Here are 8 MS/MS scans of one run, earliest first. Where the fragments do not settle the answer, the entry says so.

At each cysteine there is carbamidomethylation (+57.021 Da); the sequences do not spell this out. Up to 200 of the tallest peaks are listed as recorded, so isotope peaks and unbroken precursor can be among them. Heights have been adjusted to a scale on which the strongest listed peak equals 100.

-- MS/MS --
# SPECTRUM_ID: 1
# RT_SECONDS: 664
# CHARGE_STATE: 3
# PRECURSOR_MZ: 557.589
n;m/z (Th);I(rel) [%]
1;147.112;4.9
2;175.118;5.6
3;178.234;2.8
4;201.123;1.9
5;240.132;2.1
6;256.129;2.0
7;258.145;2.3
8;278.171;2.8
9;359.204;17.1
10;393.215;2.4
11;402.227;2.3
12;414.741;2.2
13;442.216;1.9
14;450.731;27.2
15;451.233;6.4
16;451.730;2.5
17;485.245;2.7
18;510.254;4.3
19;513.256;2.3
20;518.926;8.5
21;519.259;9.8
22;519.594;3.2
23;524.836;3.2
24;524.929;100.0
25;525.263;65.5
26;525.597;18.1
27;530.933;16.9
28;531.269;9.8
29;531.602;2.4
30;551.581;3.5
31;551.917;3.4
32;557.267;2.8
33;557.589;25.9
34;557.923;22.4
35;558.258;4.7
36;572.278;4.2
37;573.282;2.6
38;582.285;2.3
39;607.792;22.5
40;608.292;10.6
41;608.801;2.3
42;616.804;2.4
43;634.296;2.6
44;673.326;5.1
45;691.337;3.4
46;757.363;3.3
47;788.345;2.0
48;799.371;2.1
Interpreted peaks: y1 +R (175.118), y3 +PS (359.204), b4++ (278.171), b6++ +TE (393.215), b7++ +D (450.731), y5-H3PO4 (485.245), y6-H3PO4 (572.278), y7-H3PO4 (673.326), y8-H3PO4 (788.345), b7-NH3++ (442.216), b11-H3PO4++ (607.792), precursor-H3PO4+++ (524.929), precursor-H2O+++ (551.581), precursor+++ (557.589), b7++ iso1 (451.233), precursor-H3PO4+++ iso1 (525.263), precursor-H3PO4+++ iso2 (525.597), precursor-H2O+++ iso1 (551.917), precursor+++ iso1 (557.923), precursor+++ iso2 (558.258), y6-H3PO4 iso1 (573.282), b11-H3PO4++ iso1 (608.292)
Putative peptide: RRLETEDTSGS[+79.9663]PSR
Chance of being right: 95%
PTMs: phosphorylation on S11
Calculated monoisotopic mass: 1669.7421 Da
Backbone bonds with an ion: 5 of 13
Precursor neutral mass: 1669.745 Da

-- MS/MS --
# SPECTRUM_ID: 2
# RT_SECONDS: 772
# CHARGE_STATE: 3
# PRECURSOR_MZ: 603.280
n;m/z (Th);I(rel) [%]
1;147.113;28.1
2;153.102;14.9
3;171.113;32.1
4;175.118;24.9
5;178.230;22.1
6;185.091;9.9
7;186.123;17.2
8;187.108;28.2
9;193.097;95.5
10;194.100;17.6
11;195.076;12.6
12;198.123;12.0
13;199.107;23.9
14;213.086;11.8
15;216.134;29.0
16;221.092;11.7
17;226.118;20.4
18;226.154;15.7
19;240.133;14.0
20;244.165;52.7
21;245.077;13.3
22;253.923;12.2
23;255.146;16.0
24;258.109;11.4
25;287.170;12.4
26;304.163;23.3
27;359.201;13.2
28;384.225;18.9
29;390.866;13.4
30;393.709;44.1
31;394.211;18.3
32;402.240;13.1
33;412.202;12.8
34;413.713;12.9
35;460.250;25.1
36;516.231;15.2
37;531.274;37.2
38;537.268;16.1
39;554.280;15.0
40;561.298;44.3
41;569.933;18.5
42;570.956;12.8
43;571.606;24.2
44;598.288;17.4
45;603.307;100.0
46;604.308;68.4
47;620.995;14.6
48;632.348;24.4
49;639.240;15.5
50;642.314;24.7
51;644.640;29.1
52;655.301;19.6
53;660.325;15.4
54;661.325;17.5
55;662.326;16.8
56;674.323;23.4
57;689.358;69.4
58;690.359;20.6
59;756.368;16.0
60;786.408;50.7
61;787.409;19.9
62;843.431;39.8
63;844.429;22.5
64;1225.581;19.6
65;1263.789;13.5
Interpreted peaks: y1 +R (175.118), y3 +SP (359.201), y4 +T (460.250), y5 +T (561.298), y7 +GA (689.358), y8 +P (786.408), y8++ (393.709), y9 +G (843.431), b2 +TP (199.107), y2-NH3 (255.146), y13-H3PO4 (1225.581), y16-H3PO4++ (756.368), a2 (171.113), int PGA (226.118), int ASK (287.170), int PASK (384.225), y8++ iso1 (394.211), y7 iso1 (690.359), y8 iso1 (787.409), y9 iso1 (844.429)
Putative peptide: TPASKS[+79.9663]PSEGPGATTSPR
Chance of being right: 70%
Close rivals: TPASKSPS[+79.9663]EGPGATTSPR (15%); TPAS[+79.9663]KSPSEGPGATTSPR (10%)
Same sequence; the site is what is uncertain.
Precursor neutral mass: 1806.818 Da

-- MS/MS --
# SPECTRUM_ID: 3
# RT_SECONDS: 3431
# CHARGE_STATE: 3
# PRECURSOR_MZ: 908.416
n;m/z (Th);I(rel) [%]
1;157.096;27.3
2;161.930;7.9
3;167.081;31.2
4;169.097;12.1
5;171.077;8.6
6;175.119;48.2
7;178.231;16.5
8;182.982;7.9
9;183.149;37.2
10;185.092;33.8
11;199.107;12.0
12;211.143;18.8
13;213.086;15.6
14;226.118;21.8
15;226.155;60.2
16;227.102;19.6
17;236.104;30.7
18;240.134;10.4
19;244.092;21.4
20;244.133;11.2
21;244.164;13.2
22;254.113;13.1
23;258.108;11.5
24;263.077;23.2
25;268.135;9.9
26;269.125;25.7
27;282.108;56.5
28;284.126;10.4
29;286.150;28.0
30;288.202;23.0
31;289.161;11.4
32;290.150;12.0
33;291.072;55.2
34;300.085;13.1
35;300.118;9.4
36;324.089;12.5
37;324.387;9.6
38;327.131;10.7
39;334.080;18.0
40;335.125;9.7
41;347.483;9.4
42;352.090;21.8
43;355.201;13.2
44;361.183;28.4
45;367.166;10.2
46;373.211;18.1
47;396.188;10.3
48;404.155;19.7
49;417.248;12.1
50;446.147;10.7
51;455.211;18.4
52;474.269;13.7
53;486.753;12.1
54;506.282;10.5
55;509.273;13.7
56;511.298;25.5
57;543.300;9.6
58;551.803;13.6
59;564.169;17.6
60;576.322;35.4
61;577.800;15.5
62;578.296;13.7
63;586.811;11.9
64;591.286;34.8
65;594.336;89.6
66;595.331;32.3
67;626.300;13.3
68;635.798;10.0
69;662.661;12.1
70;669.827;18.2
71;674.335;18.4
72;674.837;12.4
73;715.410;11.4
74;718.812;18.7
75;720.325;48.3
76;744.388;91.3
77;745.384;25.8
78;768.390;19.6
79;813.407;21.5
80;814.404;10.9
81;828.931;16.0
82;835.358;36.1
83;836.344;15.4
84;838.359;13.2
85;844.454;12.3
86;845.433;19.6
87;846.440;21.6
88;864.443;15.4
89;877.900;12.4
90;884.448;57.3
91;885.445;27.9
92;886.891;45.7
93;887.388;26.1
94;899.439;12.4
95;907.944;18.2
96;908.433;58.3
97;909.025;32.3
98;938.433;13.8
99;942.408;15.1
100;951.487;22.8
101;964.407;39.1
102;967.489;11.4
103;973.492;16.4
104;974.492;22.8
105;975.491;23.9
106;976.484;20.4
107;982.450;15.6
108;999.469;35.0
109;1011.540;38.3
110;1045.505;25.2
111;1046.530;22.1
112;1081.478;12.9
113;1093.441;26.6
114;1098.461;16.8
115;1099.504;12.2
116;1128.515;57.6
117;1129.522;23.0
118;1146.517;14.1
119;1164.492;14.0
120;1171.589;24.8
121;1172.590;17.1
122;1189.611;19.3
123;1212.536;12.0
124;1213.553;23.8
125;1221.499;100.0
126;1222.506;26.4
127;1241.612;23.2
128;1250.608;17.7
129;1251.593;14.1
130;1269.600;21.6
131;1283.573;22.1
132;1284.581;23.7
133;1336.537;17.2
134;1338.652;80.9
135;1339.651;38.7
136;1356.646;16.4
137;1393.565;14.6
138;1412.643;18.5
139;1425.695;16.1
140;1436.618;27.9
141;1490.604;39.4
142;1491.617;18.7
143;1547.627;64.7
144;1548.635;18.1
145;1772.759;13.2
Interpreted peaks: y1 +R (175.119), y2 +L (288.202), y3 +E (417.248), y6 +PTE (744.388), y12 (1436.618), y12++ (718.812), b2 +ER (286.150), b4 +PK (511.298), y7-H3PO4 (813.407), y8-H3PO4 (884.448), y8-H2O (964.407), y9-H3PO4 (999.469), y10-H3PO4 (1128.515), y11-H3PO4 (1241.612), y12-H3PO4 (1338.652), y12-H3PO4++ (669.827), y13-H3PO4 (1425.695), y19-NH3++ (1098.461), b2-NH3 (269.125), b5-H3PO4 (594.336), b10-H3PO4++ (551.803), b11-H2O (1269.600), b11-NH3++ (635.798), int PPSN (396.188), int PIED (455.211), int PPSNL (509.273), y7-H3PO4 iso1 (814.404), y8-H3PO4 iso1 (885.445), y10-H3PO4 iso1 (1129.522), y12-H3PO4 iso1 (1339.651)
Putative peptide: ERPKT[+79.9663]PPSNLSPIEDAS[+79.9663]PTEELR
Chance of being right: 65%
Close rivals: ERPKTPPS[+79.9663]NLSPIEDAS[+79.9663]PTEELR (30%)
Same sequence; the site is what is uncertain.
Precursor neutral mass: 2722.226 Da

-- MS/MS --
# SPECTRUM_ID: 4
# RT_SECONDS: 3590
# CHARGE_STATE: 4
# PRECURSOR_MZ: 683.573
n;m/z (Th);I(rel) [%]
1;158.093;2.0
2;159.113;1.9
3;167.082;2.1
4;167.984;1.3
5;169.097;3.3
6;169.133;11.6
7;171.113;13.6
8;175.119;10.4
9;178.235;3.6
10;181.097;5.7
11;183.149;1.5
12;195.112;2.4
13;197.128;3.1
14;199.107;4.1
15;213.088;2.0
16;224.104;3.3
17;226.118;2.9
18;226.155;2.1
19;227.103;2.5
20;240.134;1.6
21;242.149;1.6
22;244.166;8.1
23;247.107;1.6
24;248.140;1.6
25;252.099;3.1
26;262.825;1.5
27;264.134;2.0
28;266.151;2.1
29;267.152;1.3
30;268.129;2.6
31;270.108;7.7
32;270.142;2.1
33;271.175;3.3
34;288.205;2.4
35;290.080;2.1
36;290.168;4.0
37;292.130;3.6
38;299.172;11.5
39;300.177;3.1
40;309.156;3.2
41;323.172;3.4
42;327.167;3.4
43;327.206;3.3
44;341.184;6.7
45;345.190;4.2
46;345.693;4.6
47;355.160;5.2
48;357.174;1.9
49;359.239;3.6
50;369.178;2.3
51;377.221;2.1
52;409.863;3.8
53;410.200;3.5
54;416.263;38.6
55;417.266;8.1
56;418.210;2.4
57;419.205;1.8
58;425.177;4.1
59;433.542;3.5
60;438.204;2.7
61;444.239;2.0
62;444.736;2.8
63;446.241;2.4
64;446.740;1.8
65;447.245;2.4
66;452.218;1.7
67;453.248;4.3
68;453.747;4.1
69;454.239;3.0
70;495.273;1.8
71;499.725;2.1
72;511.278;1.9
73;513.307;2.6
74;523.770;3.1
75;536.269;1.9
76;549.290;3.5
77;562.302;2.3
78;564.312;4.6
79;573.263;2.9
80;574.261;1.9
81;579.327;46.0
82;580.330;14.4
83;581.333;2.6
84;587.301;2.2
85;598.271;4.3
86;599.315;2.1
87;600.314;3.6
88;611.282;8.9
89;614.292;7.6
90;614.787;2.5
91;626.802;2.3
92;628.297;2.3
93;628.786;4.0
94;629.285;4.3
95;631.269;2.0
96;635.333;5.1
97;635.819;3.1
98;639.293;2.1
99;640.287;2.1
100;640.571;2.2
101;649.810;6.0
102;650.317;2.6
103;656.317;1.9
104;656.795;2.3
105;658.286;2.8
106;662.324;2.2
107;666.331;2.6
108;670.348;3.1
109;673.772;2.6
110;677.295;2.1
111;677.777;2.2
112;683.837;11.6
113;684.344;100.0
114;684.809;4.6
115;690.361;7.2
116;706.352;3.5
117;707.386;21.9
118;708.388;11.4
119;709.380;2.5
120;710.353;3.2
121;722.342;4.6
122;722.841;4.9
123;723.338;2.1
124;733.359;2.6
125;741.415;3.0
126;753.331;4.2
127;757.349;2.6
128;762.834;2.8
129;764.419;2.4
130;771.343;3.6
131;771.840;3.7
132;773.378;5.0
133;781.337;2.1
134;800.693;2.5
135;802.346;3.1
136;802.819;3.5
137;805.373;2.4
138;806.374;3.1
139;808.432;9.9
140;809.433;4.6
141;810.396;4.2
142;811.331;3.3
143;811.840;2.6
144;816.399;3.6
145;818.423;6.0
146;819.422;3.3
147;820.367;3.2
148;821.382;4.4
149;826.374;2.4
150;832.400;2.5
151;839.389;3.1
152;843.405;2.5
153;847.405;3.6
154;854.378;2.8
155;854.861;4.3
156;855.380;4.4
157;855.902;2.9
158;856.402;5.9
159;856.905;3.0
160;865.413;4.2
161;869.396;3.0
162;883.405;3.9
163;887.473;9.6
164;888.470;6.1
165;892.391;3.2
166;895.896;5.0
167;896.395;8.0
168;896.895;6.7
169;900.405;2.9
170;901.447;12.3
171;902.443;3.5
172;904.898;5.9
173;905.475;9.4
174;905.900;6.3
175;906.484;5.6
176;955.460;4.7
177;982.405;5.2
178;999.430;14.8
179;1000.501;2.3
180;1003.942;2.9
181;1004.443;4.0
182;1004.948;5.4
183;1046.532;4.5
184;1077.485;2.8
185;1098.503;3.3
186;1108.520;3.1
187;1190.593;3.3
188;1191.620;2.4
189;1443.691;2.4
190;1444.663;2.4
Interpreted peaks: y1 +R (175.119), y2 +L (288.205), y3 +A (359.239), y4 +G (416.263), y5 +Y (579.327), y5++ (290.168), y6 +Q (707.386), y7 +T (808.432), y8 +P (905.475), y8++ (453.248), y22+++ (854.378), b2 +GL (171.113), b3 +Q (299.172), b4 +F (446.241), b13++ (771.343), y1-NH3 (158.093), y5-NH3 (562.302), y6-NH3 (690.361), y8-H2O (887.473), y8-H2O++ (444.239), y8-NH3++ (444.736), y11-NH3++ (587.301), b6-NH3 (573.263), b8-H3PO4 (806.374), b11-H3PO4++ (614.292), b13-H3PO4 (1443.691), b13-H3PO4++ (722.342), b14-NH3++ (811.331), b15-NH3++ (854.861), b16-H2O++ (904.898), b18-H2O++ (1003.942), b18-NH3++ (1004.443), a3 (271.175), int TP-H2O (181.097), int TP (199.107), int EP (227.103), int LQ (242.149), int QY-CO (264.134), int QY (292.130), int PTQ-H2O (309.156), int PTQ (327.167), b3 iso1 (300.177), y4 iso1 (417.266), y8++ iso1 (453.747), y5 iso1 (580.330), y5 iso2 (581.333), y6 iso1 (708.388), b13-H3PO4++ iso1 (722.841), b13-H3PO4++ iso2 (723.338), b13++ iso1 (771.840), y7 iso1 (809.433), b14-NH3++ iso1 (811.840), y8-H2O iso1 (888.470), y8 iso1 (906.484), b18-NH3++ iso1 (1004.948)
Putative peptide: GLQFGSS[+79.9663]FQRHSEPSTPTQYGALR
Chance of being right: 30%
Close rivals: GLQFGS[+79.9663]SFQRHSEPSTPTQYGALR (30%); GLQFGSSFQRHS[+79.9663]EPSTPTQYGALR (30%)
Same sequence; the site is what is uncertain.
Precursor neutral mass: 2730.263 Da

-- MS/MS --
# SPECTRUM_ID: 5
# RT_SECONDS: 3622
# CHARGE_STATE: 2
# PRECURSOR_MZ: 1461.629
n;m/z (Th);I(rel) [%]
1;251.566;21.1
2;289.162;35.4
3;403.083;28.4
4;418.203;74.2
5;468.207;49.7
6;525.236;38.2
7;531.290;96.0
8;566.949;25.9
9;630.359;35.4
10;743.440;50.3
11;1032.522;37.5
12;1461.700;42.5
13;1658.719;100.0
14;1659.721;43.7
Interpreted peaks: y2 +NR (289.162), y3 +E (418.203), y4 +I (531.290), y5 +V (630.359), y6 +L (743.440), y9 +SSD (1032.522), y15-H3PO4 (1658.719), int PGPTD (468.207), y15-H3PO4 iso1 (1659.721)
Putative peptide: LTGPSSVGPGPTDPDS[+79.9663]DDDSSDLVIENR
Chance of being right: 80%
Close rivals: another sequence or form (20%)
Precursor neutral mass: 2921.243 Da

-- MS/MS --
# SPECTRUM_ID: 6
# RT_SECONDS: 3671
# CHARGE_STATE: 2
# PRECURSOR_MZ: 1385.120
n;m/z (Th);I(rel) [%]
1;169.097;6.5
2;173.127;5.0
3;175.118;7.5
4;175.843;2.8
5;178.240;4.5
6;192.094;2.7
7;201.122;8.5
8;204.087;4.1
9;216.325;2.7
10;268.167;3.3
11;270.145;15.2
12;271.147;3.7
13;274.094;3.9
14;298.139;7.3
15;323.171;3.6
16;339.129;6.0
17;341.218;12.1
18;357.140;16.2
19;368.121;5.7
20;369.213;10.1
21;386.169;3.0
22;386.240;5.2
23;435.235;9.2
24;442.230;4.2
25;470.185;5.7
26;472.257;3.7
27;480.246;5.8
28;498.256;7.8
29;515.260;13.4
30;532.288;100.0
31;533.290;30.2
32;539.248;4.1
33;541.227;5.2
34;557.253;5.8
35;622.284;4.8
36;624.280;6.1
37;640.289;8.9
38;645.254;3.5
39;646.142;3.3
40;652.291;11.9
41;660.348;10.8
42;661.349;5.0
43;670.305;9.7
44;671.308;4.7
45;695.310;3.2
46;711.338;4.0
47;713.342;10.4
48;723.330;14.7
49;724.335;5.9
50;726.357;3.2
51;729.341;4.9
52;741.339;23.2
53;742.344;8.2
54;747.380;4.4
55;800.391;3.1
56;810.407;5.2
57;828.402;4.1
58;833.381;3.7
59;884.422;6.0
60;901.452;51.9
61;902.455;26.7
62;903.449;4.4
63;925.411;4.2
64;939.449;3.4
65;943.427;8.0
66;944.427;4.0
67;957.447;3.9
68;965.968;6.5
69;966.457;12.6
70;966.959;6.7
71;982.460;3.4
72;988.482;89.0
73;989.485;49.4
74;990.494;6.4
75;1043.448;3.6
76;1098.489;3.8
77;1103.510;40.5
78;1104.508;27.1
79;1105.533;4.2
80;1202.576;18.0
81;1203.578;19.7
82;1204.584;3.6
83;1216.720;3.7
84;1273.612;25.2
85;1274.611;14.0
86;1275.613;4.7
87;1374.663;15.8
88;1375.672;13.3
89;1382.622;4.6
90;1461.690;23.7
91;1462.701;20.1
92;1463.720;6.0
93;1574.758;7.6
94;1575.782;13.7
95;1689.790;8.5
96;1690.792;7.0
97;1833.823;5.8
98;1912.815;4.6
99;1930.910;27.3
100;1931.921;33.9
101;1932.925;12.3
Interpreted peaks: y1 +R (175.118), y3 +PY (435.235), y4 +P (532.288), y5 +Q (660.348), y6 +S (747.380), y8 +PG (901.452), y9 +S (988.482), y10 +D (1103.510), y11 +V (1202.576), y12 +A (1273.612), y13 +T (1374.663), y14 +S (1461.690), y16 +DL (1689.790), y19 +PGS (1930.910), y19++ (965.968), b2 +TV (201.122), b3 +S[+79.9663] (368.121), y4-NH3 (515.260), y8-NH3 (884.422), y19-NH3++ (957.447), b3-H3PO4 (270.145), b4-H3PO4 (369.213), b5-H3PO4 (498.256), b7-H3PO4 (670.305), b8-H3PO4 (741.339), a2 (173.127), int AP (169.097), int QPP (323.171), int PGSD (357.140), int PGSDLS (557.253), b3-H3PO4 iso1 (271.147), y4 iso1 (533.290), y5 iso1 (661.349), b7-H3PO4 iso1 (671.308), b8-H3PO4 iso1 (742.344), y8 iso1 (902.455), y9 iso1 (989.485), y9 iso2 (990.494), y10 iso1 (1104.508), y11 iso1 (1203.578), y11 iso2 (1204.584), y12 iso1 (1274.611), y12 iso2 (1275.613), y13 iso1 (1375.672), y14 iso1 (1462.701), y16 iso1 (1690.792), y19 iso1 (1931.921), y19 iso2 (1932.925)
Putative peptide: TVS[+79.9663]VEGDAPGSDLSTAVDSPGSQPPYR
Chance of being right: 95%
Close rivals: T[+79.9663]VSVEGDAPGSDLSTAVDSPGSQPPYR (5%)
Same sequence; the site is what is uncertain.
PTMs: phosphorylation on S3
Calculated monoisotopic mass: 2768.2178 Da
Backbone bonds with an ion: 16 of 26
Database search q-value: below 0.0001
Precursor neutral mass: 2768.225 Da

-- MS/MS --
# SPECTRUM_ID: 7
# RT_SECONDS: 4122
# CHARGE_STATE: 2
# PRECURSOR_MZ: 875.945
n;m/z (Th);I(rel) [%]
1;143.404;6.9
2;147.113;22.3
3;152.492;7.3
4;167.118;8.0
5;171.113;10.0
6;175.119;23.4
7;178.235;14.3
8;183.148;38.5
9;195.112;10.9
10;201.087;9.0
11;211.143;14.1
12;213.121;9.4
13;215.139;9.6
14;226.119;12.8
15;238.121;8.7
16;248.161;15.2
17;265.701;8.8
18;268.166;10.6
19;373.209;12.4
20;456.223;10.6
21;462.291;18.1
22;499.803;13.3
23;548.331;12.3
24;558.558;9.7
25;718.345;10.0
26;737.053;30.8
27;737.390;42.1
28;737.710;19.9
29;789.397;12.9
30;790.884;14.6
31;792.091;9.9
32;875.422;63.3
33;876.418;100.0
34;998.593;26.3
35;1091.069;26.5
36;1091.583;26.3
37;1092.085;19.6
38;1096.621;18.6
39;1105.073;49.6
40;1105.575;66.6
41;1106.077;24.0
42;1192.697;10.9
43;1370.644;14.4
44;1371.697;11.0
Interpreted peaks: y1 +K (147.113), y2 +T (248.161), y4 +TL (462.291), y12 (1370.644), y14++ +PL (790.884), b2 +VA (171.113), b3 +P (268.166)
Putative peptide: VAPLSACNS[+79.9663]PVLTLTK
Chance of being right: 80%
Close rivals: VAPLS[+79.9663]ACNSPVLTLTK (10%)
Same sequence; the site is what is uncertain.
Precursor neutral mass: 1749.875 Da

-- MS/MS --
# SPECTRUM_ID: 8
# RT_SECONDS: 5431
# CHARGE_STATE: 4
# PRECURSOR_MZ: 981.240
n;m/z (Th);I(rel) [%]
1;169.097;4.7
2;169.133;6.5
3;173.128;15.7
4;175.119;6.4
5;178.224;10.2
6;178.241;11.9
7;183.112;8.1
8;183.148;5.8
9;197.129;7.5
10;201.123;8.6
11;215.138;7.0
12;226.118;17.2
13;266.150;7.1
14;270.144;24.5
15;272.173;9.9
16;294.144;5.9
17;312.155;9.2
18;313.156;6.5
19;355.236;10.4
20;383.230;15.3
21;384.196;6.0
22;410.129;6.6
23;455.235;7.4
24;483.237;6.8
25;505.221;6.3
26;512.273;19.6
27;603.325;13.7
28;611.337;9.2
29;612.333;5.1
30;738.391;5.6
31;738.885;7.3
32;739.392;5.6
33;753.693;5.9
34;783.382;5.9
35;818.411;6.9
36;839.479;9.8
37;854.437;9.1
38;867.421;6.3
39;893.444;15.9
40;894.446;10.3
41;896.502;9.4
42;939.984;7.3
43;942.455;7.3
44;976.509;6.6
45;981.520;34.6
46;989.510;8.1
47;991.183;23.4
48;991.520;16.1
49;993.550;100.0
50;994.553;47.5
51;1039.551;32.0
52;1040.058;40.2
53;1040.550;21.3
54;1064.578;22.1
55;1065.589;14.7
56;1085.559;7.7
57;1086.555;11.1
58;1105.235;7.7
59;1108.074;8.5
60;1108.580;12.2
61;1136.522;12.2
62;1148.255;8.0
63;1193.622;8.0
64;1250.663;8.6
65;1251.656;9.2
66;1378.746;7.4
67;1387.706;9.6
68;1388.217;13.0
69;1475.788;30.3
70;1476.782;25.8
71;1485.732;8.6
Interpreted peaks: y1 +R (175.119), y2 +P (272.173), y7 (839.479), y8 +G (896.502), y9 +P (993.550), y10 +A (1064.578), y11 +W (1250.663), y13 +GA (1378.746), y14 +P (1475.788), y14++ (738.391), y20++ (1039.551), y21++ +H (1108.074), y28++ (1387.706), b2 +SL (201.123), y4-NH3++ (266.150), y9-NH3 (976.509), b2-H2O (183.112), b3-H3PO4 (270.144), b4-H3PO4 (383.230), b5-H3PO4 (512.273), b6-H3PO4 (611.337), b9-H3PO4 (854.437), a2 (173.128), int AP (169.097), int PV-CO (169.133), int PV (197.129), int PGA (226.118), int S[+79.9663]LE (410.129), int PGAWA (483.237), int PPSLAH (603.325), y14++ iso1 (738.885), y14++ iso2 (739.392), y9 iso1 (994.553), y20++ iso1 (1040.058), y10 iso1 (1065.589), y21++ iso1 (1108.580), y11 iso1 (1251.656), y28++ iso1 (1388.217), y14 iso1 (1476.782)
Putative peptide: SLS[+79.9663]LEVGGEPVGTSGSGIHPPSLAHPGAWAPGPPPYLPR
Chance of being right: 65%
Close rivals: S[+79.9663]LSLEVGGEPVGTSGSGIHPPSLAHPGAWAPGPPPYLPR (15%); another sequence or form (20%)
Same sequence; the site is what is uncertain.
Precursor neutral mass: 3920.931 Da

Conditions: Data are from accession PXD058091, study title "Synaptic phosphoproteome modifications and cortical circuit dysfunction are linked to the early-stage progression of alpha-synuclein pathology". The sample analysed here came from Mus musculus. Conditions of this sample: strain: C57; material: sensorimotor cortex homogenate; treatment: alpha-synuclein preformed fibrils; time: 3 months post-injection; extract: phosphopeptide enrichment (PolyMAC). The digesting enzyme was trypsin. Instrument: Orbitrap Fusion Lumos; fragmentation: HCD.